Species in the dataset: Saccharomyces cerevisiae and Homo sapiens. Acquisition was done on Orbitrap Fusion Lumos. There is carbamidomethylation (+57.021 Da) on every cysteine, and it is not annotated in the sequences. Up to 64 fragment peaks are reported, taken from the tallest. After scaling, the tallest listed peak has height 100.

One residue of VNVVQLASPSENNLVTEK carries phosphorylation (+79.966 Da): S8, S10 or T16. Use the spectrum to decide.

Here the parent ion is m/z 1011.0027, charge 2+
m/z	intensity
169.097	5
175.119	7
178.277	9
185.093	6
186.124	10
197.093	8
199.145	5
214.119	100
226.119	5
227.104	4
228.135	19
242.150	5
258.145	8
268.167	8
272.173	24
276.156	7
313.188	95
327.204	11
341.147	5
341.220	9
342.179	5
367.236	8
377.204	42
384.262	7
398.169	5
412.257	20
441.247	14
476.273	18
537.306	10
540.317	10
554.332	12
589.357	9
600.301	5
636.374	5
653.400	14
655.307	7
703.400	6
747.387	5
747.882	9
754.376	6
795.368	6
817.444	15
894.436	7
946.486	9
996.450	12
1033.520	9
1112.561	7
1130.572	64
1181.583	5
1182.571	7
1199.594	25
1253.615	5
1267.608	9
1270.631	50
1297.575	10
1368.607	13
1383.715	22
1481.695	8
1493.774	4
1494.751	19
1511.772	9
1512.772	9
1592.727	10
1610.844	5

The signal assigned to y9 at 1033.520 and y10 at 1130.572 is compatible with S8 and not with S10. When tested against y3 at 377.204, y4 at 476.273 and y10 at 1130.572, the placement at S8 holds and the placement at T16 does not. The modification is on S8: VNVVQLAS(ph)PSENNLVTEK.

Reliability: confident, 99%
Annotated peaks:
mz,ion
185.093,PS internal
186.124,a2
197.093,b2-NH3
199.145,VV internal
214.119,b2
228.135,VQ internal
242.150,QL internal
258.145,y2-H2O
276.156,y2
313.188,b3
327.204,VVQ internal
341.220,VQL internal
342.179,NNL internal
377.204,y3
384.262,a4
412.257,b4
441.247,NVVQ internal
476.273,y4
540.317,b5
589.357,y5
600.301,y11-H3PO4 2+
636.374,b6-NH3
653.400,b6
655.307,PSENNL internal
703.400,y6
817.444,y7
946.486,y8
1033.520,y9
1112.561,y10-H2O
1130.572,y10
1199.594,y11-H3PO4
1270.631,y12-H3PO4
1297.575,y11
1368.607,y12
1383.715,y13-H3PO4
1481.695,y13
1511.772,y14-H3PO4
1512.772,y14-H3PO4 isotope
1592.727,y14-NH3
1610.844,y15-H3PO4